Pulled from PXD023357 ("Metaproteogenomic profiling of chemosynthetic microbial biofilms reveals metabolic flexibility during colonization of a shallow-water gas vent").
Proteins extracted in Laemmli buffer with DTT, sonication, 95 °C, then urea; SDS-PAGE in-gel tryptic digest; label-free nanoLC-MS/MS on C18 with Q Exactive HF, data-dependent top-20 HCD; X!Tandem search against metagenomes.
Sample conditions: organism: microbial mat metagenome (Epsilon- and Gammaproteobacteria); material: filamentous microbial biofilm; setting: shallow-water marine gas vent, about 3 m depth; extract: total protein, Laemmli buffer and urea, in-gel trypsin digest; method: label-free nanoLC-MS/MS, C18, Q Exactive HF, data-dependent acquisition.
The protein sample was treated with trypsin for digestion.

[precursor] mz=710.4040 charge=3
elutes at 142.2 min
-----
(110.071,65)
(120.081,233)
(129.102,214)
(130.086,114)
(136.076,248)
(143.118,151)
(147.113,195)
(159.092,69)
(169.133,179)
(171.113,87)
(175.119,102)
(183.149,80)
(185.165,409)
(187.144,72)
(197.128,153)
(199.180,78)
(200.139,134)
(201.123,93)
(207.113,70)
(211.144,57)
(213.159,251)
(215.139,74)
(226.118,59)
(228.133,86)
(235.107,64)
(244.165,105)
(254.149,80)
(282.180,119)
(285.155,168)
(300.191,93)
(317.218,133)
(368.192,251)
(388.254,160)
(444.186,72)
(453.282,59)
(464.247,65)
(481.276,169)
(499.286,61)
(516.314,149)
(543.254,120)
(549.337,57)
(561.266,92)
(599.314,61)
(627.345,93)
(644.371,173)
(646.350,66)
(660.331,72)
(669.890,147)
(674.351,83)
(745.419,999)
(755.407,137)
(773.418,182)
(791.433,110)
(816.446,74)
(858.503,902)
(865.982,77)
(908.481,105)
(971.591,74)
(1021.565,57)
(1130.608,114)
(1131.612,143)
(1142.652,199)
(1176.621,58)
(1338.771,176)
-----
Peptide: VLSFTGSVPVGNIITQQAGIK, 99%
Modified residues: none
Chemical formula: C96H161N25O29
Calculated mass: 2128.1892 Da
Mass error: +0.5 ppm
Neutral mass: 2128.190 Da
Marked peaks: 147.113 is y1 +K; 317.218 is y3 +GI; 388.254 is y4 +A; 516.314 is y5 +Q; 644.371 is y6 +Q; 745.419 is y7 +T; 858.503 is y8 +I; 971.591 is y9 +I; 1142.652 is y11 +GN; 1338.771 is y13 +PV; 669.890 is y13++; 213.159 is b2 +VL; 300.191 is b3 +S; 791.433 is b8; 129.102 is y1-H2O; 130.086 is y1-NH3; 499.286 is y5-NH3; 627.345 is y6-NH3; 282.180 is b3-H2O; 674.351 is b7-H2O; 773.418 is b8-H2O; 185.165 is a2; 143.118 is internal GI-CO; 169.133 is internal VP-CO; 171.113 is internal GI; 187.144 is internal IT-CO; 197.128 is internal VP; 200.139 is internal NI-CO; 201.123 is internal LS; 207.113 is internal SF-CO; 215.139 is internal IT; 228.133 is internal NI; 235.107 is internal SF; 254.149 is internal PVG; 285.155 is internal GNI; 368.192 is internal PVGN; 481.276 is internal PVGNI; 120.081 is imm(F)